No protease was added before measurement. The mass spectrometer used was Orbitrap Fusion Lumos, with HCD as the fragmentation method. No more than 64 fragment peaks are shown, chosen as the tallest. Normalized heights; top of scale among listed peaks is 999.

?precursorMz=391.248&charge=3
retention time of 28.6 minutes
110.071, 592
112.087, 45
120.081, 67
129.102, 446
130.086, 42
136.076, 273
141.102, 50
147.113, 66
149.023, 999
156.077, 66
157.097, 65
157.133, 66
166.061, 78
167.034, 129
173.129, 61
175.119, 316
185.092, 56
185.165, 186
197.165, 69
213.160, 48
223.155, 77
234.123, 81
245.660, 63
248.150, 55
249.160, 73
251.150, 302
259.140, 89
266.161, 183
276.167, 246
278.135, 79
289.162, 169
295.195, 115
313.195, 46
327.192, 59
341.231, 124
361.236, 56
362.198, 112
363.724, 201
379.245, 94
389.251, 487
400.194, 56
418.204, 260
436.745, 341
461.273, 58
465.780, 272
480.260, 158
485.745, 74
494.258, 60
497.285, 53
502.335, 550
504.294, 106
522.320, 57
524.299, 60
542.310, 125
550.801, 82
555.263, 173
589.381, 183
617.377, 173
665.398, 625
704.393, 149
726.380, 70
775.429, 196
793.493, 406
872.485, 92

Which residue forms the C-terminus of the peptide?
Arginine, i.e. R.

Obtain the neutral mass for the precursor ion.
Computed: 1170.722 Da. Method: (m/z − 1.00728) × 3.

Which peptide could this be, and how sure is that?
* KLHKYLITR (very high, 99%)

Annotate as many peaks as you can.
175.119 → y1
276.167 → y2
389.251 → y3
502.335 → y4
665.398 → y5
793.493 → y6
465.780 → y7 2+
522.320 → y8 2+
379.245 → b3
259.140 → y2-NH3
361.236 → b3-H2O
245.660 → b4-NH3 2+
327.192 → b5-NH3 2+
542.310 → LHKY internal
110.071 → H immonium
112.087 → R-NH3 immonium
136.076 → Y immonium
Probable co-eluting peptide: VLSPADKTNVK (3+, m/z 391.23): y1 147.113, b2 213.160, y4 461.273, y6 704.393, y7 775.429, y8 872.485